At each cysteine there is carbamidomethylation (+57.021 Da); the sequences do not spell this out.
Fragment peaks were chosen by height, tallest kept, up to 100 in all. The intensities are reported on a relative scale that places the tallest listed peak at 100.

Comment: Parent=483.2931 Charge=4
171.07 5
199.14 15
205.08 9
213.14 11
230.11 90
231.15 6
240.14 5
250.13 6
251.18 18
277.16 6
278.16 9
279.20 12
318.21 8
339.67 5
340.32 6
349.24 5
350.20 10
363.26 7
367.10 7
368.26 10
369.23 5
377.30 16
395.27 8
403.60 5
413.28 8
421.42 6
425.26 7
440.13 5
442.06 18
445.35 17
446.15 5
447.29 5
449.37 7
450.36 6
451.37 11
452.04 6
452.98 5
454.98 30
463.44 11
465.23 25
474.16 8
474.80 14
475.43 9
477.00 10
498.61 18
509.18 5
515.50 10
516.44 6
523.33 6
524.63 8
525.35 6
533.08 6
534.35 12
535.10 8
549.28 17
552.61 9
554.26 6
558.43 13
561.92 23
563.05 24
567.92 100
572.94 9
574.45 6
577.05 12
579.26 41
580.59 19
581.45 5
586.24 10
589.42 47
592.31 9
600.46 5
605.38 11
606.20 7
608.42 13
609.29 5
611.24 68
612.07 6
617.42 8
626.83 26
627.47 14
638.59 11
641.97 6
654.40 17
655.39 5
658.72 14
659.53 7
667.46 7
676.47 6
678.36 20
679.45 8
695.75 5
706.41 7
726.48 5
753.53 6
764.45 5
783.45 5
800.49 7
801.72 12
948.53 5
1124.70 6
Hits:
1. VGKKQLVEIEKVVLHPN: near certain, 99%
PTMs: none | Elemental formula: C88H152N24O24 | Precursor mass error: +1.1 ppm | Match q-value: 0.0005 | Cleavage: one end was not made by the enzyme | Residues whose order the peaks leave open: Q5-L6, V13-L14, P16-N17
Fragment matches: 567.92: b15+++, 230.11: y2+, 611.24: y16+++, 589.42: y10++, 579.26: y5+, 626.83: b11++, 563.05: b10++, 678.36: y6+, 498.61: b9++, 442.06: b8++, 654.40: b6+, 377.30: b7++, 451.37: b12+++, 213.14: y2-NH3+, 350.20: y3-NH3+ or y9+++, 592.31: y15+++, 413.28: b4+, 395.27: b4-H2O+, 679.45: y6+ iso1, 367.10: y3+, 676.47: b12++, 1124.70: b10+, 753.53: b7+, 523.33: b5-H2O+, 655.39: b6+ iso1

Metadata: Species sampled: Homo sapiens. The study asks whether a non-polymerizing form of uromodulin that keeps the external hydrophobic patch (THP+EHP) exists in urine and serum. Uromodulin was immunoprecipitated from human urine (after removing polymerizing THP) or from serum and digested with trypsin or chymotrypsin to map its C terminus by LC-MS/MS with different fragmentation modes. Conditions of this sample: method: Orbitrap Fusion Lumos, chymotrypsin digest, CID. Enzyme used for proteolysis: chymotrypsin. Dissociation method: CID. Expect fragment mass errors of up to 0.5 m/z.